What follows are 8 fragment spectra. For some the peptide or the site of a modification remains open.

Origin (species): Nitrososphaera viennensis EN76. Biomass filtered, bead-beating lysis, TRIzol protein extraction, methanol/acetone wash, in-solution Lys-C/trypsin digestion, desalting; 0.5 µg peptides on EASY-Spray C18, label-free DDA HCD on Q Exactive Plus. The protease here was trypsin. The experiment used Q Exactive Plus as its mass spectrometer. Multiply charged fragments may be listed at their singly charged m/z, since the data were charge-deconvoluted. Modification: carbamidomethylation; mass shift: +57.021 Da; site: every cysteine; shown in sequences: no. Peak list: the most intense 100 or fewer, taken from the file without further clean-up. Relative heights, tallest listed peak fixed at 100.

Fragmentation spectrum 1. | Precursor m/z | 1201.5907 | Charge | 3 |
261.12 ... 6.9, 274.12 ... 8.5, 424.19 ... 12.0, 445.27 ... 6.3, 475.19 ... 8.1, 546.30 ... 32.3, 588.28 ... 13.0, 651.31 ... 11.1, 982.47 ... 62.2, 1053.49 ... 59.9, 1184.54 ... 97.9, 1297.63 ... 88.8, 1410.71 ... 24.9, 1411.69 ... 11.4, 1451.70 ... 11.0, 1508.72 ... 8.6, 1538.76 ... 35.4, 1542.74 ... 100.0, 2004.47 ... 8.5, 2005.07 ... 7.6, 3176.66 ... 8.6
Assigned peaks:
546.30	y5+
982.47	y9+
1053.49	y10+
1184.54	y11+
1297.63	y12+
1410.71	y13+
1538.76	y14+
1451.70	y24++
274.12	b2+
475.19	b4+
588.28	b5+
1542.74	b12+
261.12	internal PY
424.19	internal PYY
651.31	internal PYYVQ
Call: LCSNILFNNRYFPYYVQIIMAGYTDKEGGR
Conf.: 90%
Also possible: none
Error: +0.5 ppm

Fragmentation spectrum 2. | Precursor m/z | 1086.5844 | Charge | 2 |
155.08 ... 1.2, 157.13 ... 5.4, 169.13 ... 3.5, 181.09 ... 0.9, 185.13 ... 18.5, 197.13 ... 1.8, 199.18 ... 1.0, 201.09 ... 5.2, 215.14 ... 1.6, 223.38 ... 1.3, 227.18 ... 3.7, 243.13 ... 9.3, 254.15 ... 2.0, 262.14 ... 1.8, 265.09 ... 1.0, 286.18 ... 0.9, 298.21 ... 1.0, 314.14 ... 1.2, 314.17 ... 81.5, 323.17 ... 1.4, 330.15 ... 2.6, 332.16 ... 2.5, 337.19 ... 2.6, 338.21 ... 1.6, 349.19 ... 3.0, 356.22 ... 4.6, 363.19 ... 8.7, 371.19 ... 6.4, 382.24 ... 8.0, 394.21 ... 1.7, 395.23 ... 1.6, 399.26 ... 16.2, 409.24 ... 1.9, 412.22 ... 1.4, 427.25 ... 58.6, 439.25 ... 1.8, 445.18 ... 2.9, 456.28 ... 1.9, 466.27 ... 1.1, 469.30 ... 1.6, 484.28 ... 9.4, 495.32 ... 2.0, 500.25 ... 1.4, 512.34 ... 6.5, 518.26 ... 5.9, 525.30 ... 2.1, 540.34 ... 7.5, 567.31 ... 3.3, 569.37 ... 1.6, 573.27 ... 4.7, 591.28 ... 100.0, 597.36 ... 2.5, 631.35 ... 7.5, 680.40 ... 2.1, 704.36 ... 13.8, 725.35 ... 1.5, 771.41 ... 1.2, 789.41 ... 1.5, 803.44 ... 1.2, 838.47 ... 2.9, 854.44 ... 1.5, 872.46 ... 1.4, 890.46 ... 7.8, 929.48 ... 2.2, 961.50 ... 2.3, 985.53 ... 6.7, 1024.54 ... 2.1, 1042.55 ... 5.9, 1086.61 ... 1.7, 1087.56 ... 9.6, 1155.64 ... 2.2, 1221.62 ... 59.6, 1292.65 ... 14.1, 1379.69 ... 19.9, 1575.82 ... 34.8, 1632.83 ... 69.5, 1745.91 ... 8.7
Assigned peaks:
262.14	y2+
363.19	y3+
591.28	y5+
704.36	y6+
803.44	y7+
890.46	y8+
961.50	y9+
1221.62	y11+
1292.65	y12+
1379.69	y13+
1575.82	y15+
1632.83	y16+
1745.91	y17+
185.13	b2+
314.17	b3+
427.25	b4+
540.34	b5+
597.36	b6+
573.27	y5-H2O+
872.46	y8-H2O+
409.24	b4-H2O+
157.13	a2+
286.18	a3+
399.26	a4+
512.34	a5+
569.37	a6+
155.08	internal GP
169.13	internal PV-CO
197.13	internal PV
199.18	internal LI-CO
201.09	internal AE
215.14	internal EL-CO
227.18	internal LI
243.13	internal EL
254.15	internal GPV
330.15	internal PMT
332.16	internal APY
338.21	internal ELI-H2O
356.22	internal ELI
445.18	internal PMTD
518.26	internal PYASV
631.35	internal PYASVI
Call: IAELIGPVSAPYASVIPMTDK
Conf.: 99%
Also possible: none
Error: -0.3 ppm

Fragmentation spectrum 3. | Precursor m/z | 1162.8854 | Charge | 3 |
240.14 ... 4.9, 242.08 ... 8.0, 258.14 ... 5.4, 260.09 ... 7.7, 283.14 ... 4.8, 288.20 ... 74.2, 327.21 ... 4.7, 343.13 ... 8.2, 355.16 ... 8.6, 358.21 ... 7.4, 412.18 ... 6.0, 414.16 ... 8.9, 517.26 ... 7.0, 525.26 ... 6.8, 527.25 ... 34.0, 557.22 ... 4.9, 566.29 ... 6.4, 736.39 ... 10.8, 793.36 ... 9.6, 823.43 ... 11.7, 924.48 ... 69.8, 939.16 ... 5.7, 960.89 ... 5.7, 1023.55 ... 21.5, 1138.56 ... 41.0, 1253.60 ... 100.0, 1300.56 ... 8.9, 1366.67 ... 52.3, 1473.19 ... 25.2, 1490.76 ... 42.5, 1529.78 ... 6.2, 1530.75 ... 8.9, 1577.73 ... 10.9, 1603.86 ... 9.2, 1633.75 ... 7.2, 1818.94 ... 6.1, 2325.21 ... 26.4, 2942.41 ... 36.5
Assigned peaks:
288.20	y2+
566.29	y4+
736.39	y6+
823.43	y7+
924.48	y8+
1023.55	y9+
1138.56	y10+
1253.60	y11+
1366.67	y12+
1529.78	y13+
2942.41	y26+
414.16	b5-H2O+
527.25	b6-H2O+
240.14	internal GSL-H2O
242.08	internal DGS-H2O
258.14	internal GSL
260.09	internal DGS
283.14	internal PAN
412.18	internal PANE
525.26	internal PANEL
Call: ATDGSLPANELMHGTFSDLYIDDVTSGLYDLR
Conf.: 90%
Also possible: none
Error: +1.3 ppm

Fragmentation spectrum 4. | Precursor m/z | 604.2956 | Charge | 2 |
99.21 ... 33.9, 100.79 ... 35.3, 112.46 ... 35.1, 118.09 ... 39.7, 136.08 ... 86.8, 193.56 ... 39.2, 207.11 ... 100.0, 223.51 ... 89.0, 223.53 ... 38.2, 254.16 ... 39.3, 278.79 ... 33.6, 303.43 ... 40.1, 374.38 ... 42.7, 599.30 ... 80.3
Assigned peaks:
599.30	y5+
207.11	a2+
136.08	immonium Y
Call: AYSLSSPPEEK
Conf.: 60%
Also possible: none

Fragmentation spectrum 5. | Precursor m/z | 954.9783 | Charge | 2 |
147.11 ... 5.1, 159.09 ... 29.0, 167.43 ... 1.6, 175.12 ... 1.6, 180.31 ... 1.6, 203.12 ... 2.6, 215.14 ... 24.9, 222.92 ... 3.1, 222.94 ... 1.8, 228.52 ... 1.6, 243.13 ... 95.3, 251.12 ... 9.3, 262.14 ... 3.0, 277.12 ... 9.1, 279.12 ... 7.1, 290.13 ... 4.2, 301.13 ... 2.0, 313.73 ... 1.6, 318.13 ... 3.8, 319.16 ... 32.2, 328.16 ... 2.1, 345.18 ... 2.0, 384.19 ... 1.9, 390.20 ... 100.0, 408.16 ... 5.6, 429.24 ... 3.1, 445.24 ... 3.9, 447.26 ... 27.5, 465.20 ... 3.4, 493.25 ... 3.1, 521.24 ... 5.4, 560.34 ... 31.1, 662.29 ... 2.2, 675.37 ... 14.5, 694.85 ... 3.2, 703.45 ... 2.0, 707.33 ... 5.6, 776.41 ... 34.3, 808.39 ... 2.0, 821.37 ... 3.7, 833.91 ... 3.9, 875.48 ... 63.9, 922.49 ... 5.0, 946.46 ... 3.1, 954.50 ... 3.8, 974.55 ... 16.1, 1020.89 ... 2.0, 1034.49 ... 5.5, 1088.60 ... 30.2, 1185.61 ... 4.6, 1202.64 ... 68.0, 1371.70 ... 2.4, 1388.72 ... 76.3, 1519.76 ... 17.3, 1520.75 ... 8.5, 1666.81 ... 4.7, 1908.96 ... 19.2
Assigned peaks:
147.11	y1+
262.14	y2+
319.16	y3+
447.26	y4+
560.34	y5+
675.37	y6+
776.41	y7+
875.48	y8+
974.55	y9+
1088.60	y10+
1202.64	y11+
1388.72	y12+
1519.76	y13+
833.91	y14++
243.13	b2+
390.20	b3+
521.24	b4+
707.33	b5+
821.37	b6+
429.24	y4-H2O+
1185.61	y11-NH3+
1371.70	y12-NH3+
215.14	a2+
493.25	a4+
946.46	precursor-NH3++
1908.96	precursor+
251.12	internal FM-CO
277.12	internal EF
279.12	internal FM
290.13	internal MW-CO
318.13	internal MW
328.16	internal NNV
408.16	internal EFM
465.20	internal FMW
159.09	immonium W
Call: IEFMWNNVVTDIKGDK
Conf.: 99%
Also possible: none
Error: -1.6 ppm

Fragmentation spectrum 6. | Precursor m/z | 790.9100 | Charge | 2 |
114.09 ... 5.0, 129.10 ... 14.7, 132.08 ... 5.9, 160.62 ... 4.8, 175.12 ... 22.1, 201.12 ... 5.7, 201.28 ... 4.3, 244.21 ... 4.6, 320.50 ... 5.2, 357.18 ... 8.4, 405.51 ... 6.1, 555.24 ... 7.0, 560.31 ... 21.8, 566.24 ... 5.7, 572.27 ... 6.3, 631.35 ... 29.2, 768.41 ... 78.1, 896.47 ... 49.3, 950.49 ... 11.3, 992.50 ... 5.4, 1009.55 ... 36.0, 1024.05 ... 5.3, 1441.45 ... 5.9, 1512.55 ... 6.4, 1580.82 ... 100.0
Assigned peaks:
175.12	y1+
560.31	y5+
631.35	y6+
768.41	y7+
896.47	y8+
1009.55	y9+
572.27	b5+
555.24	b5-NH3+
1580.82	precursor+
201.12	internal SI
Call: LTDNQLQHAANSIR
Conf.: 90%
Also possible: none
Error: -0.8 ppm

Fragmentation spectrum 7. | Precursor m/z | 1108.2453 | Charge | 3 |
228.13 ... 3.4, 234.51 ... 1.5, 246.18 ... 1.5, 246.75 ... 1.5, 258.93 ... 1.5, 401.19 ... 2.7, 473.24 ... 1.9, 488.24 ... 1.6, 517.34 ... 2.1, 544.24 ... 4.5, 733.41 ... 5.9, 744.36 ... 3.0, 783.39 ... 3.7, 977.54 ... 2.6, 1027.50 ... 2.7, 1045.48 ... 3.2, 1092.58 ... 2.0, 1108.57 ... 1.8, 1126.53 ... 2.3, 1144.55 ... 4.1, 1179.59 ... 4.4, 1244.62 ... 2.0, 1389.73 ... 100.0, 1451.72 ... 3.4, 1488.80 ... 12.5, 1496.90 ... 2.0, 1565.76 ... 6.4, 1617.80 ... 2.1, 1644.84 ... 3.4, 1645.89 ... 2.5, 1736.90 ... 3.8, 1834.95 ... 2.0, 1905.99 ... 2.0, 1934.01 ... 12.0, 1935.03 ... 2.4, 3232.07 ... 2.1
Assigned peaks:
246.18	y2+
517.34	y5+
733.41	y7+
977.54	y9+
1092.58	y10+
1179.59	y11+
1389.73	y13+
1488.80	y14+
1451.72	b13+
1565.76	b14+
783.39	b14++
1834.95	b17+
1934.01	b18+
401.19	b4-H2O+
228.13	internal LN
544.24	internal PLSDM
Call: VSMTVYDTGRDLLNIGVVPLSDMISETAVVK
Conf.: 90%
Also possible: none
Error: -1.8 ppm

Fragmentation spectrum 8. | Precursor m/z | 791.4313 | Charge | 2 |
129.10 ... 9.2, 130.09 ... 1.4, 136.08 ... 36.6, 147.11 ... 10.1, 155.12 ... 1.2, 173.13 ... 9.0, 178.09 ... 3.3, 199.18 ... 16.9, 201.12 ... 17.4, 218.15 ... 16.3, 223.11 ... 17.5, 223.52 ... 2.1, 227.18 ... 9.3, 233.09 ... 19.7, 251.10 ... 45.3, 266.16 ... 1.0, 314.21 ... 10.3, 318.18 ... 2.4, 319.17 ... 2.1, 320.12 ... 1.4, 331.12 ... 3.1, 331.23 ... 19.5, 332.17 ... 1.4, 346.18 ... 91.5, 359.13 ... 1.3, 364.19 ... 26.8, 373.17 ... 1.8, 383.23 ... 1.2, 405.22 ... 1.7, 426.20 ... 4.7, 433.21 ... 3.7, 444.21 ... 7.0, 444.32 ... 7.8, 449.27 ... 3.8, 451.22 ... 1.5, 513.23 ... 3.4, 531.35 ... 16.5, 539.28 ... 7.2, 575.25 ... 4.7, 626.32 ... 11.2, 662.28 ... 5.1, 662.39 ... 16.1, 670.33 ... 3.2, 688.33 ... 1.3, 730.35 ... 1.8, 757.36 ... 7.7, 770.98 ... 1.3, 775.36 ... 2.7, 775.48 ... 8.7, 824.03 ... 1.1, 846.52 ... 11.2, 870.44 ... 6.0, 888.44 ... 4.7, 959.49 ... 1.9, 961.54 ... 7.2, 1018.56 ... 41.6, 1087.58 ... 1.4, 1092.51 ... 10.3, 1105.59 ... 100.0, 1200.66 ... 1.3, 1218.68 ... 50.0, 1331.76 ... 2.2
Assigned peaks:
147.11	y1+
218.15	y2+
331.23	y3+
444.32	y4+
531.35	y5+
662.39	y6+
775.48	y7+
846.52	y8+
961.54	y9+
1018.56	y10+
1105.59	y11+
1218.68	y12+
1331.76	y13+
251.10	b2+
364.19	b3+
129.10	y1-H2O+
130.09	y1-NH3+
201.12	y2-NH3+
314.21	y3-NH3+
1087.58	y11-H2O+
1200.66	y12-H2O+
233.09	b2-H2O+
346.18	b3-H2O+
223.11	a2+
199.18	internal IL-CO
227.18	internal IL
331.12	internal SGDA
332.17	internal LMS
373.17	internal LSGD
136.08	immonium Y
Call: YSILSGDALMSIIAK
Conf.: 99%
Also possible: none
Error: -0.2 ppm